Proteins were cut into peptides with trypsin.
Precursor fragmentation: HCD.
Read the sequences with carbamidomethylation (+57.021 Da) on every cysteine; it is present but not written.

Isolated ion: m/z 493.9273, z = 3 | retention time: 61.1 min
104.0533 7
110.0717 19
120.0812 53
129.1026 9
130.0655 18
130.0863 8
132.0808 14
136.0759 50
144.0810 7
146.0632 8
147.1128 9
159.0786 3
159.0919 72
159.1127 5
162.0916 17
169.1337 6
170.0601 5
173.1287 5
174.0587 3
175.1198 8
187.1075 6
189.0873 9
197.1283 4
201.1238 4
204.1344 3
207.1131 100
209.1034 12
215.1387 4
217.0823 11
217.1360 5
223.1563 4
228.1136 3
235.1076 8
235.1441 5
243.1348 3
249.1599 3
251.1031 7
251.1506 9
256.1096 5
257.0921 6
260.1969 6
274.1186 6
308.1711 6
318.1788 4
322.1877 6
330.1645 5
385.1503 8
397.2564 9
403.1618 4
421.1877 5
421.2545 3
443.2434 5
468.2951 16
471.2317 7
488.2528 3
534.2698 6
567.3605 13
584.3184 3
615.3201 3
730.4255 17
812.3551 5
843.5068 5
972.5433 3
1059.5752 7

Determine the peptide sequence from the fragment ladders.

Precursor at m/z 493.9273 and 3+, hence neutral mass 1478.760 Da.

Here is the y series, read from the C-terminus and starting from water plus a proton (19.018):
y1 147.1128: +128.0950 = K
y2 260.1969: +113.0841 = L/I
y3 397.2564: +137.0595 = H
y4 468.2951: +71.0387 = A
y5 567.3605: +99.0654 = V
y6 730.4255: +163.0650 = Y
y7 843.5068: +113.0813 = L/I
y8 972.5433: +129.0365 = E
y9 1059.5752: +87.0319 = S
The last y ion falls 420.19 short of MH+, which corresponds to an unread stretch

b-ion ladder, read starting at the N-terminus, from a single proton (1.007):
b2 235.1076: +234.1003 = perhaps A + Y, or F + S, or H + P (order unknown)
b3 421.1877: +186.0801 = W

These steps get as far as (234.1003 Da)WSELYVAHLK, leaving the gaps open. Mass does not tell L from I, so L stands for either.

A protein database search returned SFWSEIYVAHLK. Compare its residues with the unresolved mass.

SF weighs 234.100, for the gap of 234.1003.
Calculated mass 1478.756 Da; observed 1478.760 Da.

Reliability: 0.99
Labelled peaks: 207.1131: a2, 159.0919: immonium W, 120.0812: immonium F, 136.0759: immonium Y, 110.0717: immonium H, 730.4255: y6, 468.2951: y4, 567.3605: y5, 209.1034: int. AH, 217.0823: int. SE, 129.1026: y1-H2O, 397.2564: y3, 147.1128: y1, 251.1506: int. HL, 189.0873: int. SE-CO, 130.0863: y1-NH3, 385.1503: int. WSE-H2O, 235.1076: b2, 1059.5752: y9, 471.2317: int. YVAH, 308.1711: int. VAH, 260.1969: y2, 322.1877: int. AHL, 274.1186: int. WS, 421.1877: b3, 330.1645: int. SEI, 843.5068: y7, 256.1096: int. WS-H2O, 215.1387: int. EI-CO, 403.1618: int. WSE, 223.1563: int. HL-CO, 972.5433: y8, 488.2528: prec-NH3^3, 243.1348: int. EI, 421.2545: int. VAHL